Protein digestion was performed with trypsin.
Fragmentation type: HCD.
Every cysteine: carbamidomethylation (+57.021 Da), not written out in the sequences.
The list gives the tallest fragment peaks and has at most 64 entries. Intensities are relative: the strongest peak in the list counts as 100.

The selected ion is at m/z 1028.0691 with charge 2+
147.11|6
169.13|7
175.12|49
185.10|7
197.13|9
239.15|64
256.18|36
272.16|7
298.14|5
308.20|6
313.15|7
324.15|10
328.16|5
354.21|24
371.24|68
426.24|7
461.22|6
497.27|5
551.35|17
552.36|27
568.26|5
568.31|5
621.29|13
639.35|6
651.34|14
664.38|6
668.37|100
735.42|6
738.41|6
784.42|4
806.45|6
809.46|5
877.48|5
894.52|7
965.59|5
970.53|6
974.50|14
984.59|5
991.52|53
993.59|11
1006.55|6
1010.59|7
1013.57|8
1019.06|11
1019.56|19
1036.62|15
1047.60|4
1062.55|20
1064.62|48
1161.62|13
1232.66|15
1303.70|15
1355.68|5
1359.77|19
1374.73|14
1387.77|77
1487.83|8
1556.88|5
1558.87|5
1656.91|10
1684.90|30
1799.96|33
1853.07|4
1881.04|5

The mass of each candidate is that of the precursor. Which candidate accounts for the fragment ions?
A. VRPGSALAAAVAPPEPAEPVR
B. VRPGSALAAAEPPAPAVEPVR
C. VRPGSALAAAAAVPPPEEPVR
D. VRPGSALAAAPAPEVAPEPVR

VRPGSALAAAVAPPEPAEPVR, candidate A. How many b and y ions match? 20 for A, 14 for B, 15 for C and 16 for D.

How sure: confident, 99%
Identified fragments:
  169.13 PV-CO internal
  175.12 y1
  197.13 PV internal
  239.15 b2-NH3
  256.18 b2
  272.16 SAL internal
  298.14 EPA internal
  313.15 PGSA internal
  324.15 PPE internal
  354.21 y3-NH3
  371.24 y3
  426.24 PGSAL internal
  497.27 PGSALA internal
  568.31 b6
  621.29 PPEPAE internal
  651.34 y6-NH3
  664.38 b7-NH3
  668.37 y6
  735.42 b8-NH3
  806.45 b9-NH3
  877.48 b10-NH3
  894.52 b10
  965.59 a11
  974.50 y9-NH3
  991.52 y9
  993.59 b11
  1019.06 prec-H2O 2+
  1019.56 prec-NH3 2+
  1036.62 a12
  1047.60 b12-NH3
  1062.55 y10
  1064.62 b12
  1161.62 y11
  1232.66 y12
  1303.70 y13
  1359.77 a15
  1374.73 y14
  1387.77 b15
  1487.83 y15
  1558.87 y16
  1656.91 a18
  1684.90 b18
  1799.96 y19
  1881.04 b20